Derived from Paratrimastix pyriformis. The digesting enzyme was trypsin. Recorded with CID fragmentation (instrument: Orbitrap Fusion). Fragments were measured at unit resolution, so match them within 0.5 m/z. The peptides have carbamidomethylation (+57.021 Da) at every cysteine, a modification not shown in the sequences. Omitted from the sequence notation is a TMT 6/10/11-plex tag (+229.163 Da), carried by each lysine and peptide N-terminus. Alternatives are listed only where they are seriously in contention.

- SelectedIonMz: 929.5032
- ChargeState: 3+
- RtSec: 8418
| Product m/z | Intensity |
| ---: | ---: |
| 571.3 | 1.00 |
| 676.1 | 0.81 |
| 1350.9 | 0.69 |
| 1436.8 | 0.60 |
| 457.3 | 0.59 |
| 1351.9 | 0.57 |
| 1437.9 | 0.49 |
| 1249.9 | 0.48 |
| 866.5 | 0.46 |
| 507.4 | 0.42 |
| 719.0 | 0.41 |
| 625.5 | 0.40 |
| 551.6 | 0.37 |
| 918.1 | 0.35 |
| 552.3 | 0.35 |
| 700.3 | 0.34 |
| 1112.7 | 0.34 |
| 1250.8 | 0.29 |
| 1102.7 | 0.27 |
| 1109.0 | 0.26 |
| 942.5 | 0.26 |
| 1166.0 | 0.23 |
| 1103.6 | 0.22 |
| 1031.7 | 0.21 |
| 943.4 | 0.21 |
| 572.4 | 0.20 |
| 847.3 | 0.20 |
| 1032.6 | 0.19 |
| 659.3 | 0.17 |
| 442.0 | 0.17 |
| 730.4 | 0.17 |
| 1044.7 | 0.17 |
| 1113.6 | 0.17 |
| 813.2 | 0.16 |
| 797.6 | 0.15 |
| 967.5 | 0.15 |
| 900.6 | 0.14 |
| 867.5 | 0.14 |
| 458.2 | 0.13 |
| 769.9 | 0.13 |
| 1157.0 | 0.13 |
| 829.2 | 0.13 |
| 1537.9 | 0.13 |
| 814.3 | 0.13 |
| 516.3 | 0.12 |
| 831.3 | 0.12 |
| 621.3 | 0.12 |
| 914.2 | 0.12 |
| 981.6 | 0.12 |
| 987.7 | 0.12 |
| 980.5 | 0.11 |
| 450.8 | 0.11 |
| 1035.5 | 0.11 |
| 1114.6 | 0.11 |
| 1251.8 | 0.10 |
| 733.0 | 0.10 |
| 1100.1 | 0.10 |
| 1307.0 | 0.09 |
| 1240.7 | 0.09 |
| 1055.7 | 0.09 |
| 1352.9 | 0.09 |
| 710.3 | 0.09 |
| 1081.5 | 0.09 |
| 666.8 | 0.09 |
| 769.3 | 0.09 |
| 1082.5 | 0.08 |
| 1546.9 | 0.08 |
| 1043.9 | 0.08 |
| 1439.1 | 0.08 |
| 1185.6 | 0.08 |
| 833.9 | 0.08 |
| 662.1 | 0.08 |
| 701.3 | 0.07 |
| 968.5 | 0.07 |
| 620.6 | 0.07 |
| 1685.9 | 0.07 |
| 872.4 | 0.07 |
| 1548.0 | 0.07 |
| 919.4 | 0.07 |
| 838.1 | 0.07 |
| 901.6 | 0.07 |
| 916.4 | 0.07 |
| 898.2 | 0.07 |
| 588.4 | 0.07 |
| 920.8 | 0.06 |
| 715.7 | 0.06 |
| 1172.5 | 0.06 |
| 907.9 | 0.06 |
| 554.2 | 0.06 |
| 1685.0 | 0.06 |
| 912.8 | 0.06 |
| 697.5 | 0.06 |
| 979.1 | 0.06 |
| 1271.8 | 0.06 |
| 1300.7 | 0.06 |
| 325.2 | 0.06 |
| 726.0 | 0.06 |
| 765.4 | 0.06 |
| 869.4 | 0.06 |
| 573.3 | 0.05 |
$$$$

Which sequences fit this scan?
ATSGLATSLAFTPVQGIELENPNAR
P(correct): 0.99

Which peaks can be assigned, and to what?
457.3: y4; 458.2: y4 isotope; 571.3: y5; 572.4: y5 isotope; 625.5: b11++; 659.3: b5; 676.1: b12++; 700.3: y6; 701.3: y6 isotope; 715.7: b13-H2O++; 719.0: y13++; 730.4: b6; 829.2: b15-H2O++; 838.1: b15++; 866.5: b16++; 900.6: b8-H2O; 901.6: b8-H2O isotope; 914.2: b17-H2O++; 942.5: y8; 987.7: b18++; 1031.7: b9; 1055.7: y9; 1102.7: b10; 1103.6: b10 isotope; 1109.0: b20++; 1112.7: y10; 1113.6: y10 isotope; 1157.0: b21-H2O++; 1166.0: b21++; 1240.7: y11; 1249.9: b11; 1250.8: b11 isotope; 1307.0: b24++; 1350.9: b12; 1351.9: b12 isotope; 1436.8: y13; 1437.9: y13 isotope; 1537.9: y14; 1546.9: b14; 1548.0: b14 isotope; 1685.0: y15; 1685.9: y15 isotope